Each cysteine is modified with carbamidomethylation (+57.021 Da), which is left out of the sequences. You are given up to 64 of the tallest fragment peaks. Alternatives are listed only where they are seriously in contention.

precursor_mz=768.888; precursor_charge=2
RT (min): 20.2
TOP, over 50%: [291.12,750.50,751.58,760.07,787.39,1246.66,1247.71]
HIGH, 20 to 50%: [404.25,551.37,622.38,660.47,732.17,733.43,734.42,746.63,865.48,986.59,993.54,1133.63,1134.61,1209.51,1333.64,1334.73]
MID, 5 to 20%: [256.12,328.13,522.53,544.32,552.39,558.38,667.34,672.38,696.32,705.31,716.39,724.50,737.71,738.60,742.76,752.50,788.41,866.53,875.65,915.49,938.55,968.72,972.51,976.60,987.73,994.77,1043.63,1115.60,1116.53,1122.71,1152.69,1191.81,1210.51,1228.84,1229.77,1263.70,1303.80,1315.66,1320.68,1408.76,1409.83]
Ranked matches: unassigned
Precursor neutral mass: 1535.761 Da

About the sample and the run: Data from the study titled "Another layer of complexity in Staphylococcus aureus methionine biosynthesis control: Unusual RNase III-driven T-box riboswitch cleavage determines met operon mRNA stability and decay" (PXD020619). The sample is from Staphylococcus aureus subsp. aureus str. Newman. Sample details: strain: Newman; material: cells; medium: chemically defined medium without methionine; treatment: methionine addition after methionine deprivation; dose: 10 mM methionine; time: 240 min after methionine addition; method: Orbitrap Elite, label-free. Proteins were subjected to digestion with trypsin. Fragmentation mode: CID. Fragments were measured at unit resolution, so match them within 0.5 m/z.